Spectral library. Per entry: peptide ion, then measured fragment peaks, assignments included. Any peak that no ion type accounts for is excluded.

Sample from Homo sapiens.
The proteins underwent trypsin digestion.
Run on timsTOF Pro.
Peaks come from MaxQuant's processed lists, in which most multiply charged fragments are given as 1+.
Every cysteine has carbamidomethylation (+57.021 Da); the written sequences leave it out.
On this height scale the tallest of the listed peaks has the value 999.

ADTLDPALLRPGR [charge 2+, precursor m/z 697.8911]
288.115 18 "b3" | 329.190 18 "y3" | 498.216 20 "b5-H2O" | 653.374 14 "y12-H2O++" | 694.439 33 "y6-NH3"
711.464 15 "y6" | 862.523 59 "y8-NH3" | 879.551 596 "y8" | 977.554 34 "y9-NH3" | 994.572 13 "y9"
1208.709 96 "y11" | 1394.776 999 "p"
Match confidence: 99%

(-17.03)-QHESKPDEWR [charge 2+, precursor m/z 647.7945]
249.096 19 "b2" | 350.144 16 "a3" | 361.197 42 "y2" | 378.140 68 "b3" | 437.178 12 "a4"
447.162 13 "b4-H2O" | 465.173 58 "b4" | 490.241 38 "y3" | 593.269 75 "b5" | 605.267 14 "y4"
702.322 270 "y5" | 805.352 21 "b7" | 830.420 41 "y6" | 917.449 76 "y7" | 934.392 27 "b8"
1028.485 13 "y8-H2O" | 1046.495 39 "y8" | 1294.586 999 "p"
Match confidence: 99%

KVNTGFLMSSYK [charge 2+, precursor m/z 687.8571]
310.176 25 "y2" | 324.201 39 "b3-H2O" | 397.205 82 "y3" | 466.238 28 "y4-H2O" | 484.237 100 "y4"
533.272 24 "b10++" | 728.356 25 "y6" | 760.450 24 "b7" | 932.461 31 "y8" | 1033.513 30 "y9"
1065.557 31 "b10" | 1147.536 180 "y10" | 1228.625 50 "b11" | 1246.625 52 "y11" | 1374.715 999 "p"
Match confidence: 99%

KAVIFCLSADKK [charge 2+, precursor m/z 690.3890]
281.195 14 "b3-H2O" | 299.207 35 "b3" | 412.294 58 "b4" | 421.193 29 "int(IFC)" | 461.271 19 "y4"
548.306 62 "y5" | 559.360 19 "b5" | 661.390 41 "y6" | 681.392 23 "p-H2O++" | 719.392 12 "b6"
821.422 114 "y7" | 832.480 20 "b7" | 968.492 200 "y8" | 1081.574 118 "y9" | 1105.576 78 "b10"
1180.643 63 "y10" | 1233.672 13 "b11" | 1251.682 101 "y11" | 1379.773 999 "p"
Match confidence: 99%